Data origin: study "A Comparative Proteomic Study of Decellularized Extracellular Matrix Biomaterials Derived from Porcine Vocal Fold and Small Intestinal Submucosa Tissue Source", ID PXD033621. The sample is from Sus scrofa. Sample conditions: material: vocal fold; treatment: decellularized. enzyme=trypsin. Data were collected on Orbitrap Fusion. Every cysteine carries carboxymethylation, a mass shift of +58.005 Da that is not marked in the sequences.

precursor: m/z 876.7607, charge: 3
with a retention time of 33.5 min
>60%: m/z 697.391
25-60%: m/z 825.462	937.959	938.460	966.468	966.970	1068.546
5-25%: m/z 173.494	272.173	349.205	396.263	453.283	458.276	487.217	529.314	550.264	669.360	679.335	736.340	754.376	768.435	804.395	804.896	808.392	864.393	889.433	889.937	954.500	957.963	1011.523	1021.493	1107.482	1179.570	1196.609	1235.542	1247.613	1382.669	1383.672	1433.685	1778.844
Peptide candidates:
  DGEKGPIGPP[Oxidation]GPQGEQGGEGAPAASVPR (medium, 75%)
Precursor neutral mass: 2627.260 Da
Identified fragments: 272.173 y2, 458.276 y4, 529.314 y5, 349.205 y7²⁺, 768.435 y8, 825.462 y9, 954.500 y10, 1011.523 y11, 1068.546 y12, 1196.609 y13, 1382.669 y15, 804.395 y17²⁺, 889.433 y19²⁺, 937.959 y20²⁺, 966.468 y21²⁺, 487.217 b5, 754.376 b8, 1021.493 b11, 1179.570 y13-NH3, 957.963 y21-NH3²⁺, 396.263 int. KGPI, 550.264 int. PP[Oxidation]GPQG, 804.896 y17²⁺ isotope, 889.937 y19²⁺ isotope, 938.460 y20²⁺ isotope, 966.970 y21²⁺ isotope, 1383.672 y15 isotope